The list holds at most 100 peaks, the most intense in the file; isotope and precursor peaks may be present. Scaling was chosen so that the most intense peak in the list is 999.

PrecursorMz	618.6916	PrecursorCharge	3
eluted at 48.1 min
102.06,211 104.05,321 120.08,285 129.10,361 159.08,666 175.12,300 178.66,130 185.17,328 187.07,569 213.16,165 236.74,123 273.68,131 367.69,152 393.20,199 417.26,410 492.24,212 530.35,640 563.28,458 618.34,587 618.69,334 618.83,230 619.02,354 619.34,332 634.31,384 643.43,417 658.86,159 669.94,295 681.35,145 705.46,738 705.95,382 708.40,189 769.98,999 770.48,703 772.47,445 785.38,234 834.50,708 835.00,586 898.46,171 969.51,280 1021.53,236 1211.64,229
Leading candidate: DAEEALRLALEIIGRGK, 0.99
Calculated monoisotopic mass: 1853.0371 Da
Precursor mass error: +8.6 ppm
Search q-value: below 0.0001
Protein: Lactate utilization protein B (DEACI_1100, A0A8S0XVQ3)
Protein positions: 91-107
Species: Acididesulfobacillus acetoxydans
Neutral mass: 1853.053 Da
Stretches of unproven order: D1-A2, L6-R7, G14-K17
Annotated peaks: y4 at 417.26 | y5 at 530.35 | y6 at 643.43 | y7 at 772.47 | y12++ at 669.94 | y13++ at 705.46 | y14++ at 769.98 | y15++ at 834.50 | b2 at 187.07 | b7 at 785.38 | b7++ at 393.20 | b8 at 898.46 | b9 at 969.51 | b11 at 1211.64 | y1-H2O at 129.10 | a2 at 159.08 | prec+++ at 618.69 | immonium E at 102.06 | prec+++ 13C at 619.02 | y14++ 13C at 770.48 | y15++ 13C at 835.00

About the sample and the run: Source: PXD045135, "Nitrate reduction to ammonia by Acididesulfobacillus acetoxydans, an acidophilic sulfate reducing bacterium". organism=Acididesulfobacillus acetoxydans. Sample conditions: strain: DSM 29876; material: cells; medium: anoxic basal medium with glycerol and yeast extract; time: mid-exponential phase; treatment: nitrate as electron acceptor (20 mM nitrate). Digestion of the proteins employed trypsin. Note that the data were acquired on Orbitrap Exploris 480 with HCD fragmentation.